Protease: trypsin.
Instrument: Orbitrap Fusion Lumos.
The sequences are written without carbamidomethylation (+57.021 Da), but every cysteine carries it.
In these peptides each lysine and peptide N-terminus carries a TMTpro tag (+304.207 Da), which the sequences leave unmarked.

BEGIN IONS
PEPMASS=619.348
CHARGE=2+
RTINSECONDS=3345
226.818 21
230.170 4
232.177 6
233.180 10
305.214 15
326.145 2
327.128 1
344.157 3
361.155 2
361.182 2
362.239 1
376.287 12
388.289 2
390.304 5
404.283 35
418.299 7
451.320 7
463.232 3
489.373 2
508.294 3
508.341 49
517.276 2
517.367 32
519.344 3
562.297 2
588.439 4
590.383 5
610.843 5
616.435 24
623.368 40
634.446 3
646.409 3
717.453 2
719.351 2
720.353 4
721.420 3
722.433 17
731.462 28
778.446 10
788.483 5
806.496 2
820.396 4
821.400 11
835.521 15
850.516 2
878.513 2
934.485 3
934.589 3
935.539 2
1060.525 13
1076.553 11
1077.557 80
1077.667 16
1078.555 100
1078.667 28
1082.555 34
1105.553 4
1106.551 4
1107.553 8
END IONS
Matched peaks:
361.182: y3 +GER
517.276: y5 +GV
719.351: y7 +AM
820.396: y8 +T
418.299: b1 +L
519.344: b2 +T
590.383: b3 +A
721.420: b4 +M
778.446: b5 +G
344.157: y3-NH3
390.304: a1
305.214: cleaved tag
Interpretation: LTAMGVGER [fairly confident]
PTMs: only the fixed ones | Explained intensity: 9% | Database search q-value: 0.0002 | Order taken from the database: G7-R9